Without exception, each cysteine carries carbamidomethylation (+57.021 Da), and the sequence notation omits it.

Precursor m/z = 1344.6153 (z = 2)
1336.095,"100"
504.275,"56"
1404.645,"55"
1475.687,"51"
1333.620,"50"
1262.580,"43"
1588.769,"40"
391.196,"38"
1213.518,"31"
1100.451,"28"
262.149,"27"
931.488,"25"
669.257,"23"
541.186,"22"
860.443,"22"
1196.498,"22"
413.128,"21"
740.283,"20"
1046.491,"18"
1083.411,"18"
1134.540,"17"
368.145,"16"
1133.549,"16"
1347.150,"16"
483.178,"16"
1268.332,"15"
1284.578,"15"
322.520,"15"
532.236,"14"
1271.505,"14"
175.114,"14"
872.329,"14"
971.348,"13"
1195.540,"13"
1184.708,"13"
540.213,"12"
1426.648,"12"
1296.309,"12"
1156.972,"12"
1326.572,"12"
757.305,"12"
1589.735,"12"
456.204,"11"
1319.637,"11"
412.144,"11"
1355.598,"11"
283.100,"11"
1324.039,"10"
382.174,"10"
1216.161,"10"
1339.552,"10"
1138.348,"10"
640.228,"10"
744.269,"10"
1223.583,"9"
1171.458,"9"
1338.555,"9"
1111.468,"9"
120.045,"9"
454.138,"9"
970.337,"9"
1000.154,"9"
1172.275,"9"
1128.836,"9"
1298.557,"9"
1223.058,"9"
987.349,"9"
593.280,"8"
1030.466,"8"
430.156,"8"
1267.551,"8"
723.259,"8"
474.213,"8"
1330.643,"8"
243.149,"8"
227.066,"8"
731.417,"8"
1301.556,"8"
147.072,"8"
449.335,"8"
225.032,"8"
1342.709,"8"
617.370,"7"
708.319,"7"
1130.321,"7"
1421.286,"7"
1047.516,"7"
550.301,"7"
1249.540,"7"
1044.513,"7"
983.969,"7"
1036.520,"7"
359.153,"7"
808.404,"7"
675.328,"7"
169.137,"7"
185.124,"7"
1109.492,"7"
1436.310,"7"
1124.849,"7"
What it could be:
1) QDGQEQADDIIAAAESDAENILESR	98%
Modifications: none
Error: +0.1 ppm
Backbone bonds with an ion: 18 of 24
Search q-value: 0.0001
Source protein: A-type ATP synthase subunit E (atpE, I3R1C8)
Taxon: Haloferax mediterranei
Order taken from the database: Q1-D2, G3-A7, S24-R25
Fragment ions: 227.066: b2-NH3+ | 262.149: y2+ | 283.100: b3-H2O+ | 359.153: internal AAES | 391.196: y3+ | 412.144: b4-NH3+ | 430.156: internal DGQE | 504.275: y4+ | 540.213: b5-H2O+ | 541.186: b5-NH3+ | 617.370: y5+ | 669.257: b6-NH3+ | 731.417: y6+ | 740.283: b7-NH3+ | 757.305: b7+ | 860.443: y7+ | 872.329: b8+ | 931.488: y8+ | 970.337: b9-NH3+ | 987.349: b9+ | 1046.491: y9+ | 1083.411: b10-NH3+ | 1100.451: b10+ | 1133.549: y10+ | 1195.540: b11-H2O+ | 1196.498: b11-NH3+ | 1213.518: b11+ | 1223.058: y23++ | 1262.580: y11+ | 1267.551: b12-NH3+ | 1284.578: b12+ | 1333.620: y12+ | 1336.095: precursor-NH3++ | 1338.555: b13-NH3+ | 1339.552: b13-NH3+ isotope | 1355.598: b13+ | 1404.645: y13+ | 1426.648: b14+ | 1475.687: y14+ | 1588.769: y15+

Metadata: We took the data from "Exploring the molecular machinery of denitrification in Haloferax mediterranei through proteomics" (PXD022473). The sample was sourced from Haloferax mediterranei ATCC 33500. Digestion was done with trypsin. Fragmentation was carried out by CID.